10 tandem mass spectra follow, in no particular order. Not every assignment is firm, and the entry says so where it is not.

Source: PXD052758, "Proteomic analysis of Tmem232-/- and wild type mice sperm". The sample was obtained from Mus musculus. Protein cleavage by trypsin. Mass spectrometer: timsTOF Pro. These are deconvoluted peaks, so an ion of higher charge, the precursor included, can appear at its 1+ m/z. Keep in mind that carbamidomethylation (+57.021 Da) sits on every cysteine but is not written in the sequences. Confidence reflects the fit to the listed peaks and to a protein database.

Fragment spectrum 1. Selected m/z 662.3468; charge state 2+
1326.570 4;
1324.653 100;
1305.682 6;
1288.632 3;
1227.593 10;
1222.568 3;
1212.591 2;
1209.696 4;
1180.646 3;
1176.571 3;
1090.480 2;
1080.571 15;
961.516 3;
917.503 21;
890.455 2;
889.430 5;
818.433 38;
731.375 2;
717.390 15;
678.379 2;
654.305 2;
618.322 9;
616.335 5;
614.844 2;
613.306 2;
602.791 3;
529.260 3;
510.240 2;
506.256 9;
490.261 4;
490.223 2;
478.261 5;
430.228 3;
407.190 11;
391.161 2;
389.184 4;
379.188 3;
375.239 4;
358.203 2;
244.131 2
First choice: DKYVTVQN[Deamidated]TVR (prob. 0.98)
Molecular formula: C57H94N16O20 | Error: -3.0 ppm | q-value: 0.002
Explained peaks: b2 = 244.131, y3-NH3 = 358.203, y3 = 375.239, b3-H2O = 389.184, b3 = 407.190, y4 = 490.261, b4 = 506.256, y5 = 618.322, y6 = 717.390, y7 = 818.433, y8 = 917.503, y9 = 1080.571

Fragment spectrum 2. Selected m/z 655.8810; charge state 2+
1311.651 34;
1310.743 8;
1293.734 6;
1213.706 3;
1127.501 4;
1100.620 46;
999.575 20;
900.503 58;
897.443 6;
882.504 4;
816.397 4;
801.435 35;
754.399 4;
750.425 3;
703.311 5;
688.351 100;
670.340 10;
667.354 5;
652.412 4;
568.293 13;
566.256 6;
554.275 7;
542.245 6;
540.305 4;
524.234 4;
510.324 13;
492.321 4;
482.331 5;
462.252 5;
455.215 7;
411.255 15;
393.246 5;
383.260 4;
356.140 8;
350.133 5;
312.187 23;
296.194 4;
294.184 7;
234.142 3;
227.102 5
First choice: PITVVLPEEVSK (prob. 0.99)
Molecular formula: C60H103N13O19 | Error: -1.4 ppm | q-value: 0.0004 | Protein: Clusterin (Clu, Q06890) | Protein's organism: Mus musculus
Explained peaks: PE internal = 227.102, y2 = 234.142, b3-H2O = 294.184, b3 = 312.187, b4-H2O = 393.246, b4 = 411.255, PEEV internal = 455.215, y4 = 462.252, a5 = 482.331, b5-H2O = 492.321, b5 = 510.324, PEEVS internal = 542.245, y6-H2O = 670.340, y6 = 688.351, y7 = 801.435, y8-H2O = 882.504, y8 = 900.503, y9 = 999.575, y10 = 1100.620, y11 = 1213.706

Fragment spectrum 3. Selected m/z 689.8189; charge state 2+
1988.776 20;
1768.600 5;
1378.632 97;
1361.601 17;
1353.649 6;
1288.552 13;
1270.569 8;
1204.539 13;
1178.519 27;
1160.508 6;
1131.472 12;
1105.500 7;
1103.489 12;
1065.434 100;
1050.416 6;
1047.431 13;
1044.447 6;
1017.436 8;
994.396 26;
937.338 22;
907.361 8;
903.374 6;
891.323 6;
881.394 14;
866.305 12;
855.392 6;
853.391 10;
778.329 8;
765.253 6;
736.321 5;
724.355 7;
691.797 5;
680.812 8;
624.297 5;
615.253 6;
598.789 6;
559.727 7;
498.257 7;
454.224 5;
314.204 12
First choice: SLIASEEEYSTK plus a sodium ion in place of a proton (+21.982 Da), site not determined (prob. 0.90)
Protein: Isoform 2 of Tropomyosin beta chain (Tpm2, P58774-2) | Protein's organism: Mus musculus
Explained peaks: b3 = 314.204, y4 = 498.257, p-H2O²⁺ = 680.812, y6 = 778.329, a8 = 853.391, b8 = 881.394, y7 = 907.361, y8 = 994.396, b9 = 1044.447, y9-H2O = 1047.431, y9 = 1065.434, a10 = 1103.489, b10 = 1131.472, y10-H2O = 1160.508, y10 = 1178.519, p = 1378.632

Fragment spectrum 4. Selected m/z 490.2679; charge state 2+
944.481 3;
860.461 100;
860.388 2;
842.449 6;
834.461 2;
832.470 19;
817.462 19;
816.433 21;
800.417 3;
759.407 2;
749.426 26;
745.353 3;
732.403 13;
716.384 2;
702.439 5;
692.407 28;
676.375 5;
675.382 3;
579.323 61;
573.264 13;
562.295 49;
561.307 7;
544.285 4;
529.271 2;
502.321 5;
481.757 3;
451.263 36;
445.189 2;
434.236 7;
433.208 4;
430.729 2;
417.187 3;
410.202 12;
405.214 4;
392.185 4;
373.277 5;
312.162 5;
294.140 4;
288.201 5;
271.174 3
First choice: FT[Dehydrated]GLQYLR (prob. 0.90)
Molecular formula: C47H70N12O11 | Error: -7.6 ppm | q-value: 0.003 | Protein: Lumican (Lum, P51885) | Protein's organism: Mus musculus
Explained peaks: y2-NH3 = 271.174, y2 = 288.201, LQY internal = 405.214, y3-NH3 = 434.236, y3 = 451.263, p-NH3²⁺ = 481.757, b5 = 529.271, y4-NH3 = 562.295, y4 = 579.323, y5-NH3 = 675.382, y5 = 692.407, y6-NH3 = 732.403, y6 = 749.426, y7 = 832.470

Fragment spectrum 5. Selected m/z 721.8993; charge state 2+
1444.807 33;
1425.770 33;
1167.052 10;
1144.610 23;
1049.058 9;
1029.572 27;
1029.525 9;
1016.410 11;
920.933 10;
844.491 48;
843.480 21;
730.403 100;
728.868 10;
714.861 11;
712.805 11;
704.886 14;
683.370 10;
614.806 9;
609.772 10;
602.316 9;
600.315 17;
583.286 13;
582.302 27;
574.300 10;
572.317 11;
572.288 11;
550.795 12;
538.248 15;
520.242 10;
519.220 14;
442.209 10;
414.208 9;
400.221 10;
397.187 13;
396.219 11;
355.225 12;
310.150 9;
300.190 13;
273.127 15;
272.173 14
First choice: SVLNWLLNDLQK (prob. 0.80)
Explained peaks: b3 = 300.190, b4-H2O = 396.219, y9²⁺ = 572.317, b5-H2O = 582.302, b5-NH3 = 583.286, b5 = 600.315, y6 = 730.403, y7 = 843.480, y8 = 1029.572

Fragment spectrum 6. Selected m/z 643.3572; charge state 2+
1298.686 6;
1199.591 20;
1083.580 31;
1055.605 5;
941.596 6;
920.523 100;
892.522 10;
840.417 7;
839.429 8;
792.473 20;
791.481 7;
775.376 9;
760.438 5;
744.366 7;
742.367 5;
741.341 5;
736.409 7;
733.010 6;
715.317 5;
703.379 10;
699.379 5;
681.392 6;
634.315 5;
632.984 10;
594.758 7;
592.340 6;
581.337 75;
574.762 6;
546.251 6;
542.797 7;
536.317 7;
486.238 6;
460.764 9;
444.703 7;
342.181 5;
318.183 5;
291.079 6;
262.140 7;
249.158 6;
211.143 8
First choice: VRPLDPIEYLA (prob. 0.60)
Explained peaks: PL internal = 211.143, b8²⁺ = 460.764, b5 = 581.337, b7 = 791.481, a8 = 892.522, b8 = 920.523, b9 = 1083.580

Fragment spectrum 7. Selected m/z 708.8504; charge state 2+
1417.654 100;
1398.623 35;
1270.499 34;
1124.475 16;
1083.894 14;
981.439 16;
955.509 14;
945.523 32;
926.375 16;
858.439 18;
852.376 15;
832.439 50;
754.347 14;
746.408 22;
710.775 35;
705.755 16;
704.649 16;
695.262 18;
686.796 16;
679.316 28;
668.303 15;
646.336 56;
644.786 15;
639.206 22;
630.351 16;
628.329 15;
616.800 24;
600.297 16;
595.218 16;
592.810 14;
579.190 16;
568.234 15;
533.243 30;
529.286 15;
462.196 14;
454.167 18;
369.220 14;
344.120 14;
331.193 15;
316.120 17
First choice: N[Deamidated]GGNQLSVLSDPSK (prob. 0.45) / NGGN[Deamidated]QLSVLSDPSK (prob. 0.40)
Protein: Actin-like 11 (Actl11, Q9D5V1) | Protein's organism: Mus musculus
Explained peaks, taking the likeliest candidate: y3 = 331.193, b4 = 344.120, b5-H2O = 454.167, b6-NH3 = 568.234, y6-H2O = 628.329, y6 = 646.336, y8 = 832.439, y9 = 945.523

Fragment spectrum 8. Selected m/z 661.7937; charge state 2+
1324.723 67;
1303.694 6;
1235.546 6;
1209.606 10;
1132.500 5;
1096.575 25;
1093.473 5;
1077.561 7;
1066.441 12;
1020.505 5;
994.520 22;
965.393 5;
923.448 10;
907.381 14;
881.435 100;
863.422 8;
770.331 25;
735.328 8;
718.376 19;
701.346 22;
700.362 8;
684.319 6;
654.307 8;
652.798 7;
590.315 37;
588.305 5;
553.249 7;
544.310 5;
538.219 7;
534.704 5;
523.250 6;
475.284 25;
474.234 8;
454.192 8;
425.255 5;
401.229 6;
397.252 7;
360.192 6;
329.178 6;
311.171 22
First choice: SAAWHTYDTDR (prob. 0.75)
Explained peaks: y7²⁺ = 454.192, b5 = 553.249, p-H2O²⁺ = 652.798, b6 = 654.307, y6 = 770.331, y7 = 907.381, y8 = 1093.473, y10 = 1235.546

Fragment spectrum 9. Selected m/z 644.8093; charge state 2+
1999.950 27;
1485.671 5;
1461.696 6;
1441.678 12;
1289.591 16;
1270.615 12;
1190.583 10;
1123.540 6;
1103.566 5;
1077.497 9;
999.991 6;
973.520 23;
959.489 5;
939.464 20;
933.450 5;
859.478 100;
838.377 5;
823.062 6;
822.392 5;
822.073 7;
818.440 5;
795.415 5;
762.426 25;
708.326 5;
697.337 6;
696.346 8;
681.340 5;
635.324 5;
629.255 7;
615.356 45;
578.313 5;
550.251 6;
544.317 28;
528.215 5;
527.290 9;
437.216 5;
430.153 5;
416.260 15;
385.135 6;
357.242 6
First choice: ADENPFAQGALR (prob. 0.90)
Molecular formula: C55H85N17O19 | Error: -13.0 ppm | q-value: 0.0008
Explained peaks: y4 = 416.260, b4 = 430.153, y5-NH3 = 527.290, y5 = 544.317, y6 = 615.356, y7 = 762.426, y8 = 859.478, y9 = 973.520

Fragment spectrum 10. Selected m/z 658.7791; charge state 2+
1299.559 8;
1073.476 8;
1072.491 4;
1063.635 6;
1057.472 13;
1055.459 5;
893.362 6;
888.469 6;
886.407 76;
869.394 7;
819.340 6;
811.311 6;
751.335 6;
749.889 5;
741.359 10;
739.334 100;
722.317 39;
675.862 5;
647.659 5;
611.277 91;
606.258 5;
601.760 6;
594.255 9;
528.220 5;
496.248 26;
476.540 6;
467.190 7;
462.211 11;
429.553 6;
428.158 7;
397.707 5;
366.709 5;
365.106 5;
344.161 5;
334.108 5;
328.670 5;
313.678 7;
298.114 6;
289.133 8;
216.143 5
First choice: DEWFQN[Deamidated]SYAR (prob. 0.99)
Molecular formula: C59H77N15O20 | Error: -2.5 ppm | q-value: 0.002 | Protein: Tektin-4 (Tekt4, Q149S1) | Protein's organism: Mus musculus
Explained peaks: WFQ internal = 462.211, y4 = 496.248, y5-NH3 = 594.255, y5 = 611.277, y6-NH3 = 722.317, y6 = 739.334, y7-NH3 = 869.394, y7 = 886.407, y8-NH3 = 1055.459, y8 = 1072.491